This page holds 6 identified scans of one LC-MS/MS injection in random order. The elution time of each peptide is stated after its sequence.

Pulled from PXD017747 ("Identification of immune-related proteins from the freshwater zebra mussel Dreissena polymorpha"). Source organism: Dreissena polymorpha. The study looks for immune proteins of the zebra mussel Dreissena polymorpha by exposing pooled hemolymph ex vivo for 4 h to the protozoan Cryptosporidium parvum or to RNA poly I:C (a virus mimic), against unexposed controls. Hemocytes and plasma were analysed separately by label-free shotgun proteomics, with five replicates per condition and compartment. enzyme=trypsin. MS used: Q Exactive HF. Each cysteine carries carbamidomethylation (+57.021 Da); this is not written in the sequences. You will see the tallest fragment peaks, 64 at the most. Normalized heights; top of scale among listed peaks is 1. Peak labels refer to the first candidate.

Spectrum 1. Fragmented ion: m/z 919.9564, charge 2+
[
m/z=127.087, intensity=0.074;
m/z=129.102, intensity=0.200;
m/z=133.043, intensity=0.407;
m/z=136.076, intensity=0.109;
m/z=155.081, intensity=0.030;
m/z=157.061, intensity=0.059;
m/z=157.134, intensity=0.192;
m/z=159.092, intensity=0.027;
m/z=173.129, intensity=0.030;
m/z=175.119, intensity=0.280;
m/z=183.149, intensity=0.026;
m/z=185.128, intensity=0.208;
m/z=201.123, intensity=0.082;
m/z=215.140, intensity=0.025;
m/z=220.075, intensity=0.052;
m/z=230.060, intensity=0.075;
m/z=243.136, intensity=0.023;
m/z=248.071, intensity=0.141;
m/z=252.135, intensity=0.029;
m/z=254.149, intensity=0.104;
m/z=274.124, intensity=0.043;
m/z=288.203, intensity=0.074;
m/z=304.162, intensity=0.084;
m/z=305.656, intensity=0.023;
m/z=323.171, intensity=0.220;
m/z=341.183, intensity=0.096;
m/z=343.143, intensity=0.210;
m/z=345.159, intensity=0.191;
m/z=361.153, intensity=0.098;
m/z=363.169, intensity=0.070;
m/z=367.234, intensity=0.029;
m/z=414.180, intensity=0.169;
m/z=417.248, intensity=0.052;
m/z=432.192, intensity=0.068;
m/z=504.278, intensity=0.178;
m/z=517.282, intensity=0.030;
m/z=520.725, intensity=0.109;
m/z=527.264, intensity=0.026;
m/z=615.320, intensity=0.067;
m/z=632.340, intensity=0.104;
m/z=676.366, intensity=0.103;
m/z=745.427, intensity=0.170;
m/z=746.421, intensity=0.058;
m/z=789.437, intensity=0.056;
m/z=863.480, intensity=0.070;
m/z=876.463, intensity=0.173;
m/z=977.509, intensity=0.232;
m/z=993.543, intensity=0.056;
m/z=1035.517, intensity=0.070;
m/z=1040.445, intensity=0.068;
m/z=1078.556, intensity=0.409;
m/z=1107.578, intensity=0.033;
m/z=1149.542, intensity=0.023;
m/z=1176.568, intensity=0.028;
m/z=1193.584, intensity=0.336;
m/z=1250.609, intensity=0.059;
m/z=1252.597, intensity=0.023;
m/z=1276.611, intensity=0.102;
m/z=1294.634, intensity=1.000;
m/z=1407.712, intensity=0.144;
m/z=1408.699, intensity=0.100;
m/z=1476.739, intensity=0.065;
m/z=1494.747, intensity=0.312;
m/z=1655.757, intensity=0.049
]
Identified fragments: 1294.634 y11+, 1078.556 y9+, 133.043 immonium C(cam), 1193.584 y10+, 1494.747 y13+, 175.119 y1+, 977.509 y8+, 343.143 internal LCS-H2O, 185.128 b2+, 157.134 a2+, 345.159 b3+, 504.278 y4+, 876.463 y7+, 745.427 y6+, 414.180 b4-H2O+, 1407.712 y12+, 248.071 internal CS, 632.340 y5+, 1276.611 y11-H2O+, 361.153 internal LCS, 304.162 y2+, 201.123 internal SI, 230.060 internal CS-H2O, 432.192 b4+, 1476.739 y13-H2O+, 220.075 internal CS-CO, 417.248 y3+, 274.124 internal LC, 173.129 internal SI-CO, 1176.568 y10-NH3+, 527.264 b5-H2O+, 215.140 internal IT, 243.136 internal IE
Call: ALCSITDTTMLQSIER - very high
tR = 73.5 min

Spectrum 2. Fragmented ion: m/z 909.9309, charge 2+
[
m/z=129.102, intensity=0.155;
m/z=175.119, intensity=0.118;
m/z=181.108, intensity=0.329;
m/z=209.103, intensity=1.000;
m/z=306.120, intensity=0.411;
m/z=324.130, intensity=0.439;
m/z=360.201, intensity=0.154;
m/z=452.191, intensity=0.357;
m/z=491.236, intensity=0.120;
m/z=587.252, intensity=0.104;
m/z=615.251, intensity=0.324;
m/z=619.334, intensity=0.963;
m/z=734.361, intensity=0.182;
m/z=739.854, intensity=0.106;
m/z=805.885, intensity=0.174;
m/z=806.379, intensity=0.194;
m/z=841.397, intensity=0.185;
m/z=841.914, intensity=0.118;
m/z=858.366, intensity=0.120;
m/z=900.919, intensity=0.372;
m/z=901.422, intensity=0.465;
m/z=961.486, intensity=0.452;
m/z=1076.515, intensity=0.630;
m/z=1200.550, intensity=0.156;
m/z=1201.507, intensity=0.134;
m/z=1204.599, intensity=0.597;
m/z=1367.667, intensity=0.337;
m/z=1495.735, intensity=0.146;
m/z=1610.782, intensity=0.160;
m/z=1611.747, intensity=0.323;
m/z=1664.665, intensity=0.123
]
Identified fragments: 209.103 b2+, 619.334 y5+, 1076.515 y9+, 1204.599 y10+, 901.422 parent-NH3++, 961.486 y8+, 324.130 b3+, 306.120 b3-H2O+, 900.919 parent-H2O++, 452.191 b4+, 1367.667 y11+, 181.108 a2+, 615.251 b5+, 841.397 y14++, 734.361 y6+, 805.885 y13++, 1610.782 y13+, 360.201 y3+, 1495.735 y12+, 491.236 y4+, 858.366 b7+, 175.119 y1+, 739.854 y12-NH3++
Call: HADQYKDQVDKMNAR - very high
tR = 19.3 min

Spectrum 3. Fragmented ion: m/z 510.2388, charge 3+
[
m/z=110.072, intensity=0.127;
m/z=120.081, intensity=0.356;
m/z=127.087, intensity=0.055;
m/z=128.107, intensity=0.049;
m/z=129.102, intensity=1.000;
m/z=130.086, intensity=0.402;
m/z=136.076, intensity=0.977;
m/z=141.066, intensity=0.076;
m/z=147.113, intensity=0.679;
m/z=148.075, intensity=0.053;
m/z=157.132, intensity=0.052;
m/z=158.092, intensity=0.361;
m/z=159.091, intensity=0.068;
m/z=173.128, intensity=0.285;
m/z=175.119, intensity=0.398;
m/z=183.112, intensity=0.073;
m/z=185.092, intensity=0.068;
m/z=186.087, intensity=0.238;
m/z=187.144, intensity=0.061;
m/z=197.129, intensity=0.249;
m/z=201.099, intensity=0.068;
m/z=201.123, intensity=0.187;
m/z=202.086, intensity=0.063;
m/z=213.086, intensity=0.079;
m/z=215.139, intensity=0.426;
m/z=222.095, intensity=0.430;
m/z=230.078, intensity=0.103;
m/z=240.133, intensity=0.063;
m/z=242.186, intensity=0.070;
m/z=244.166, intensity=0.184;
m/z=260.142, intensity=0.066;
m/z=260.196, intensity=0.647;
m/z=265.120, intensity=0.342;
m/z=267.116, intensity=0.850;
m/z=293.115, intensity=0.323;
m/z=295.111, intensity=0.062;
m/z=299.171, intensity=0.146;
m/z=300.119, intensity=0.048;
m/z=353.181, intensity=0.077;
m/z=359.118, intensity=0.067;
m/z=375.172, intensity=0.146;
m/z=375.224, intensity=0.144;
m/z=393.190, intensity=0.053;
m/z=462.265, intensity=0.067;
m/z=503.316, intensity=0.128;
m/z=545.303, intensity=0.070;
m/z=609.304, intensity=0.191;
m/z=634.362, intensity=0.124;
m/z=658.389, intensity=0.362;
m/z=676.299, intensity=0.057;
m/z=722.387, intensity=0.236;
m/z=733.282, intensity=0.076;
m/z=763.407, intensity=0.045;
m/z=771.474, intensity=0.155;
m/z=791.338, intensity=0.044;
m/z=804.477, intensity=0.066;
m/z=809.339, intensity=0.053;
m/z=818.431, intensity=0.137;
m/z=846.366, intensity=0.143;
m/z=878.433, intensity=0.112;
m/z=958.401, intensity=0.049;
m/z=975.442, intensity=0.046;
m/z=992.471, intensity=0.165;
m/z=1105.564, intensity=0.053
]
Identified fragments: 129.102 y1-H2O+, 136.076 immonium Y, 267.116 a2+, 147.113 y1+, 260.196 y2+, 130.086 y1-NH3+, 992.471 y8+, 375.172 internal MKD, 375.224 y3+, 503.316 y4+, 634.362 y5+, 878.433 y7+, 242.186 y2-H2O+, 359.118 internal NDE, 295.111 b2+, 1105.564 y9+, 975.442 y8-NH3+, 763.407 y6+
Call: MYELNDEMKDIK - very high
Probable co-eluting peptide: NAILM[Oxidation]SLSR (2+, m/z 510.78): 175.119 y1+, 186.087 b2+, 299.171 b3+, 462.265 y4+, 609.304 y5+, 722.387 y6+
tR = 49.4 min

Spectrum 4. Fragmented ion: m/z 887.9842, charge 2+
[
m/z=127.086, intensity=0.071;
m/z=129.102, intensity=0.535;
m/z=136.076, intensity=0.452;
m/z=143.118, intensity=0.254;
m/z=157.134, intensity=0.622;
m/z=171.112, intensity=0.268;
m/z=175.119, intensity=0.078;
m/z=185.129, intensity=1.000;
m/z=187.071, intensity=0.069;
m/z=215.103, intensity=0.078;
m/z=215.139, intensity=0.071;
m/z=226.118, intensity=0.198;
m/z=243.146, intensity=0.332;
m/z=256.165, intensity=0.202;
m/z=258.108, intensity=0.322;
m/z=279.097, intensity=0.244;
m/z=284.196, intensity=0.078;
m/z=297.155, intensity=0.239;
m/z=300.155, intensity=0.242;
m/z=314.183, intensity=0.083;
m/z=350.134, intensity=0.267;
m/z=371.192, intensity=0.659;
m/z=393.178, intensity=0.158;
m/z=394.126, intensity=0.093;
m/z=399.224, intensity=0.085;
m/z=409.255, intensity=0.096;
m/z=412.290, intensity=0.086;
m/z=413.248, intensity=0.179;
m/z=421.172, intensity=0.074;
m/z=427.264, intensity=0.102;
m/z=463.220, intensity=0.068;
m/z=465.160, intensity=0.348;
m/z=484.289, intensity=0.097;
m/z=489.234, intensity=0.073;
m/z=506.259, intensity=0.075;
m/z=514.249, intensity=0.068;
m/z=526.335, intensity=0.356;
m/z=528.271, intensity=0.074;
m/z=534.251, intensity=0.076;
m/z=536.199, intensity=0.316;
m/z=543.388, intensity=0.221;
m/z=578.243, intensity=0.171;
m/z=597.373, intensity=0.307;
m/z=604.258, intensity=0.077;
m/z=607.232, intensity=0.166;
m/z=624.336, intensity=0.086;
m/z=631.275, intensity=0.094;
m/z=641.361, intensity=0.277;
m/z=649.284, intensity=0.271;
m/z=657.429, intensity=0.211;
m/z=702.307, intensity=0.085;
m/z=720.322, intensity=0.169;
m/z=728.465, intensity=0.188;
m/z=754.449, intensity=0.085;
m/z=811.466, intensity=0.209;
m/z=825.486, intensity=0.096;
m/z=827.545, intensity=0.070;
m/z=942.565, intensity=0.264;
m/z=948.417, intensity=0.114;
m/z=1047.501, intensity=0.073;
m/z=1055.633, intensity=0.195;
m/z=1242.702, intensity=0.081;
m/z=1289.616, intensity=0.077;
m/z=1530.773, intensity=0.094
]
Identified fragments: 185.129 b2+, 371.192 b4+, 157.134 a2+, 136.076 immonium Y, 465.160 internal ADYD, 243.146 internal NK, 258.108 internal AAD, 649.284 b6+, 171.112 internal VA, 350.134 internal ADY, 942.565 y9+, 143.118 internal VA-CO, 279.097 internal DY, 300.155 internal DAL, 543.388 y5+, 657.429 y6+, 256.165 b3+, 1055.633 y10+, 728.465 y7+, 413.248 internal VANK, 720.322 b7+, 948.417 b9+, 427.264 internal ANKI, 631.275 b6-H2O+, 1530.773 b15+, 394.126 internal DYD, 412.290 internal KIGI, 399.224 internal ALDV, 702.307 b7-H2O+, 314.183 internal ANK, 215.103 internal DV, 284.196 y3-H2O+, 534.251 b5+, 506.259 a5+, 421.172 internal AADY, 1047.501 b10+, 827.545 y8+, 187.071 internal AD, 463.220 internal YDAL
Call: LAADYDALDVANKIGII - very high
tR = 82.9 min

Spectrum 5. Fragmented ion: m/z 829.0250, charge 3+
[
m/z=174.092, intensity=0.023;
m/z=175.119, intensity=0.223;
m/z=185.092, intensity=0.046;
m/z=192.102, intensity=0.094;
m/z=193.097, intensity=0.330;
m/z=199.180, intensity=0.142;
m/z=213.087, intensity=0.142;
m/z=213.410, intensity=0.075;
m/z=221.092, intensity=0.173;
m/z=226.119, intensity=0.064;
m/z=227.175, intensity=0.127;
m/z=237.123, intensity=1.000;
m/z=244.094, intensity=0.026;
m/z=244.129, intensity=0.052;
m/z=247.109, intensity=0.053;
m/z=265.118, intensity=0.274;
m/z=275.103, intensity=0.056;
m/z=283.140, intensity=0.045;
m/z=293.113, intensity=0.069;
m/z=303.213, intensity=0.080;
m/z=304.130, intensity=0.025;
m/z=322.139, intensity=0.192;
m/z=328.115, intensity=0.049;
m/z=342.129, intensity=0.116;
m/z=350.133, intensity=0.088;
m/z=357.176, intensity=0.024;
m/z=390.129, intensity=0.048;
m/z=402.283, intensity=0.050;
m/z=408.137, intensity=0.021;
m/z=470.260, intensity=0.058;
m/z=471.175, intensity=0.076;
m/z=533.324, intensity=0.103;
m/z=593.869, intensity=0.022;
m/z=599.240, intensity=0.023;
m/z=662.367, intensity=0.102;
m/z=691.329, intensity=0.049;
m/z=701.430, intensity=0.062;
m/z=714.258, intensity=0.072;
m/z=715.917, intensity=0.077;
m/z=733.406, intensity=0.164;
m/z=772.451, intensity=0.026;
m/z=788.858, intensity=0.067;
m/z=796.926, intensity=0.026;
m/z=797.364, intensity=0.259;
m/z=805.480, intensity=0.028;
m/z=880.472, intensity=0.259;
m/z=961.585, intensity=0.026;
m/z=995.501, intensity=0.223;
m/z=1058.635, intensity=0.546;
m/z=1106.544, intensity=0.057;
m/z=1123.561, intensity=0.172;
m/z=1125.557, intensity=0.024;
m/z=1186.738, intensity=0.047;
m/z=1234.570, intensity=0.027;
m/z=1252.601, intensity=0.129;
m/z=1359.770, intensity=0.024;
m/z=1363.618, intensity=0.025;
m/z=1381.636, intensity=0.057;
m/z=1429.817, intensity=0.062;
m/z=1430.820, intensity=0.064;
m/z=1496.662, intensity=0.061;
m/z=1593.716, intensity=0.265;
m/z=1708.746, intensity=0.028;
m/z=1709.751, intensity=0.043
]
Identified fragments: 237.123 a2+, 193.097 internal YG-CO, 265.118 b2+, 1593.716 y13+, 797.364 y13++, 880.472 y7+, 175.119 y1+, 995.501 y8+, 322.139 b3+, 221.092 internal YG, 1123.561 y9+, 733.406 y6+, 213.087 internal DP, 1252.601 y10+, 342.129 internal PDE, 533.324 y4+, 662.367 y5+, 350.133 internal GYE, 303.213 y2+, 471.175 internal PDEE, 714.258 internal PDEEQD, 293.113 internal YE, 788.858 y13-NH3++, 1496.662 y12+, 1106.544 y9-NH3+, 1381.636 y11+, 275.103 internal YE-H2O, 247.109 b2-H2O+, 402.283 y3+, 691.329 y11++, 328.115 internal DPD, 390.129 internal EYD-H2O, 185.092 internal DP-CO, 1709.751 y14+ M+1, 1708.746 y14+, 244.094 internal QD, 304.130 b3-H2O+, 1363.618 y11-H2O+, 408.137 internal EYD
Call: TYGYEYDPDEEQDFAEMVKR - very high
Probable co-eluting peptide: ILAGDKPFITAQILR (2+, m/z 828.50): 227.175 b2+, 470.260 b5+, 701.430 y6+, 961.585 y8+, 1058.635 y9+, 1186.738 y10+, 1429.817 y13+
tR = 65.8 min

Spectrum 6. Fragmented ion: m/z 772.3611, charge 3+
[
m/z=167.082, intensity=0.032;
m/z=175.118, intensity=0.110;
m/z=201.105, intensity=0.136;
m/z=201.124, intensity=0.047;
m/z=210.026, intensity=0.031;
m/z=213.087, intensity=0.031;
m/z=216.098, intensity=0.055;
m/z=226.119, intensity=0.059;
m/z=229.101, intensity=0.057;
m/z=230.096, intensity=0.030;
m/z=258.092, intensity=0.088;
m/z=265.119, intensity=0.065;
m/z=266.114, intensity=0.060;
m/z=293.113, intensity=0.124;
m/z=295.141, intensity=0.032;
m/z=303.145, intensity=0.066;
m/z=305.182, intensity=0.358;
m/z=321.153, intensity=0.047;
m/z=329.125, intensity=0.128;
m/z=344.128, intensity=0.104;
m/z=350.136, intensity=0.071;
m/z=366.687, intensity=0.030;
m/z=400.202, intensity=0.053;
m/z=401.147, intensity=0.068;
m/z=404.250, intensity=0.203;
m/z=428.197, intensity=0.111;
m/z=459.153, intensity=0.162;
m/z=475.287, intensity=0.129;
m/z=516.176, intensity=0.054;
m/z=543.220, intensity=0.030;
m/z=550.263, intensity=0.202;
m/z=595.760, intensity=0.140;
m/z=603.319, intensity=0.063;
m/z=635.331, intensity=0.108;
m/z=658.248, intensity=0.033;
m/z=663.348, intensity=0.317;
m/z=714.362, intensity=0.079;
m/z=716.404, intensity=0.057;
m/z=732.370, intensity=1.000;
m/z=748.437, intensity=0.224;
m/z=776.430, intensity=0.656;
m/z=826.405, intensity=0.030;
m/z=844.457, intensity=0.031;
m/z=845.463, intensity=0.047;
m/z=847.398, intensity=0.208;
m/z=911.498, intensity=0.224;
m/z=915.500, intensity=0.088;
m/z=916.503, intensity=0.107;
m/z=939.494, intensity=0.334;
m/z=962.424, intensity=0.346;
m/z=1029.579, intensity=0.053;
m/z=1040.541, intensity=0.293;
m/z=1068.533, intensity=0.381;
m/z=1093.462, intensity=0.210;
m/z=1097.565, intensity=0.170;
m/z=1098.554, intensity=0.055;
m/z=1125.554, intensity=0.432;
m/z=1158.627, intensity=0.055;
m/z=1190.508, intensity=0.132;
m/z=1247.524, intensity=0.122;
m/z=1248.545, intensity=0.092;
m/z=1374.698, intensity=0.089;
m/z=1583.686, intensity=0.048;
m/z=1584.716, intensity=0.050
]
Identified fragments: 732.370 y7+, 776.430 b6+, 1125.554 b9+, 1068.533 b8+, 305.182 y3+, 962.424 y9+, 939.494 b7+, 663.348 b5+, 1040.541 a8+, 748.437 a6+, 911.498 a7+, 1093.462 y10+, 847.398 y8+, 404.250 y4+, 550.263 b4+, 1097.565 a9+, 459.153 internal PMDD, 595.760 y11++, 201.105 internal PM-CO, 1190.508 y11+, 475.287 y5+, 329.125 internal PCA, 293.113 internal YE, 1247.524 y12+, 428.197 internal PCAV, 344.128 internal PMD, 258.092 internal PC, 714.362 y7-H2O+, 350.136 internal YEG, 401.147 internal GPMD, 303.145 b2-NH3+, 265.119 internal YE-CO, 229.101 internal PM, 1583.686 b13+, 213.087 internal DP, 230.096 internal PC-CO, 366.687 y7++
Call: YRTELLYEGPMDDPCAVGTK - very high
tR = 59.5 min